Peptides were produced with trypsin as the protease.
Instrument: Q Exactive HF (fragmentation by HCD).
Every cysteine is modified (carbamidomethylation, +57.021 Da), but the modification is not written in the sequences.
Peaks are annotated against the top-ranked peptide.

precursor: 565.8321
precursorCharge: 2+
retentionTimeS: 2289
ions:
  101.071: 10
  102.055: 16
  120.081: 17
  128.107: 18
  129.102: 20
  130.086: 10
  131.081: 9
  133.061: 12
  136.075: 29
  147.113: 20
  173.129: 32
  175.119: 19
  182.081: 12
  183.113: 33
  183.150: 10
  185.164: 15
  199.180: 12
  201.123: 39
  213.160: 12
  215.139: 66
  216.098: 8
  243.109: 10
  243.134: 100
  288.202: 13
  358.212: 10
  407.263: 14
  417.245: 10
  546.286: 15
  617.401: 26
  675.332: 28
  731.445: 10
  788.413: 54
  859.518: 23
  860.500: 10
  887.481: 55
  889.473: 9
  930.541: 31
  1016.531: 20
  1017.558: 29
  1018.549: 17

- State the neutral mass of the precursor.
  M = (m/z − 1.00728) × 2 = 1129.650 Da.

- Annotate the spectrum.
  120.081	F immonium
129.102	y(1)-H2O
130.086	y(1)-NH3
147.113	y(1)
173.129	a(2)
183.113	b(2)-H2O
201.123	b(2)
216.098	internal-SAG
243.109	internal-GAN
358.212	internal-PIF
407.263	y(3)
617.401	y(5)
731.445	y(6)
930.541	y(9)

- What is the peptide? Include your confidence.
  LSAGANPIFLK [0.99]

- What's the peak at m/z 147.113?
  m/z 147.113 represents y(1), namely the last residue (K), charge 1+.

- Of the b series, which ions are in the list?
  b2.

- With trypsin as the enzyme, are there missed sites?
  None were missed.